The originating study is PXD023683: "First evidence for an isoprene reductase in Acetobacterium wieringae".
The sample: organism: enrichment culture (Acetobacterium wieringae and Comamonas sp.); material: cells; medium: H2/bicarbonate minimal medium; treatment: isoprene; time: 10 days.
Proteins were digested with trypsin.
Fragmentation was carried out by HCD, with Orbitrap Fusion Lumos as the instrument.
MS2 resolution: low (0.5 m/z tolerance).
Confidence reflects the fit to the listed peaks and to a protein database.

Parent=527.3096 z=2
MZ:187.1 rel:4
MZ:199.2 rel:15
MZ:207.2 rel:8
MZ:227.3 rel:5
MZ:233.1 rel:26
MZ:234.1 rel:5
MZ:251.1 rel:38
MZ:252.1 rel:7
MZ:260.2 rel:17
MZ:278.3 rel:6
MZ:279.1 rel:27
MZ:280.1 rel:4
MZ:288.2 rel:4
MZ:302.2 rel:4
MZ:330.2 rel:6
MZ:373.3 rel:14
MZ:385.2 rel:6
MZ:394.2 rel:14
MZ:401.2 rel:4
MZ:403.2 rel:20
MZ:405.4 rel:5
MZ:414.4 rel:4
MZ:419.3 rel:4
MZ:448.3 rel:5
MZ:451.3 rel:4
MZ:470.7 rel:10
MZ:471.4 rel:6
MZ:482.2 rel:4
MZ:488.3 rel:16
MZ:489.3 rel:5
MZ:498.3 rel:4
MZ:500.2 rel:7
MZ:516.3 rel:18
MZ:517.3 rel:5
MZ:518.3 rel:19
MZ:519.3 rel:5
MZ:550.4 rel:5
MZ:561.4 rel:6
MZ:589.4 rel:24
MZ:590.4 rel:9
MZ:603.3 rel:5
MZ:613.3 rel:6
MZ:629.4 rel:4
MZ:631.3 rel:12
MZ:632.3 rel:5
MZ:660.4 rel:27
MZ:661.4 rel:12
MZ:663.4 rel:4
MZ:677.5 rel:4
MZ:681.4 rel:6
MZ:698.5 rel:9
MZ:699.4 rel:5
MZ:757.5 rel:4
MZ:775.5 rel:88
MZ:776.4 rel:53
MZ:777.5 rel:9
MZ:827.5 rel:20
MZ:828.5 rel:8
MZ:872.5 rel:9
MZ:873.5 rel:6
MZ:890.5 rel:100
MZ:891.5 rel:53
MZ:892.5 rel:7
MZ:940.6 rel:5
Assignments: 827.5 = y7+, 518.3 = prec-H2O++, 260.2 = y2-H2O+, 199.2 = a2+, 470.7 = y8++, 698.5 = y6+, 828.5 = y7+ iso1, 681.4 = y6-NH3+, 278.3 = y2+, 561.4 = y5+, 227.3 = b2+, 448.3 = y4+, 940.6 = y8+, 699.4 = y6+ iso1, 677.5 = b6+
ID: IIEHLAVMK
Estimated confidence: secure, 99%
Modified residues: none
Theoretical neutral mass: 1052.6052 Da
Precursor error: -0.6 ppm
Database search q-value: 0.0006
Precursor neutral mass: 1052.605 Da